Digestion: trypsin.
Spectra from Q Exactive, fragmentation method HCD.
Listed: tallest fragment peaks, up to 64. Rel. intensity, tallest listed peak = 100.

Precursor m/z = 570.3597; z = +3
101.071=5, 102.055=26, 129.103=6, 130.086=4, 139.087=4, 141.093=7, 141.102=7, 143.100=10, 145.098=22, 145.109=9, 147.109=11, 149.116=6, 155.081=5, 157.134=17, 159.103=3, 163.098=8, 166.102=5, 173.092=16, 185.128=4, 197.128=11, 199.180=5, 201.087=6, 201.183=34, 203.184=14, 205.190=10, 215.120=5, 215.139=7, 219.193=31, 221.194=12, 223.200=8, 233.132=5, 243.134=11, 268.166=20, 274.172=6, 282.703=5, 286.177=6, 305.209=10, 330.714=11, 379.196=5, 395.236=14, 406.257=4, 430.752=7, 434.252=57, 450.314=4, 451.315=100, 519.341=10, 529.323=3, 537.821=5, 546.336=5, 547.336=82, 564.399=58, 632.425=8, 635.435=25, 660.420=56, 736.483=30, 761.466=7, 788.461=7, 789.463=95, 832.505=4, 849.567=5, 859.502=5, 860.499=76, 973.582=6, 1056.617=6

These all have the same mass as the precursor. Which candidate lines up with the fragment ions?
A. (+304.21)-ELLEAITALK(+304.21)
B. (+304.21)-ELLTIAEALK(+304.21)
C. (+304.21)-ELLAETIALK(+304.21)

Chosen: A ((+304.21)-ELLEAITALK(+304.21)). How many b and y ions does each candidate match? 12 for A, 8 for B and 9 for C.

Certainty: very strong, 99%
Explained peaks: 451.32 is y1, 789.46 is b4, 547.34 is b2, 860.50 is b5, 564.40 is y2, 434.25 is b1, 660.42 is b3, 736.48 is y4, 102.06 is imm E, 635.44 is y3, 145.10 is int TA-CO, 268.17 is int AIT-H2O, 157.13 is int AI-CO, 173.09 is int TA, 243.13 is int LE, 197.13 is int IT-H2O, 305.21 is whole tag, 519.34 is a2, 632.43 is a3, 215.14 is int IT, 761.47 is a4, 973.58 is b6, 286.18 is int AIT, 201.09 is int EA, 1056.62 is b7-H2O, 282.70 is y2++, 155.08 is int TA-H2O, 849.57 is y5, 185.13 is int AI, 832.51 is a5, 406.26 is a1, 529.32 is b2-H2O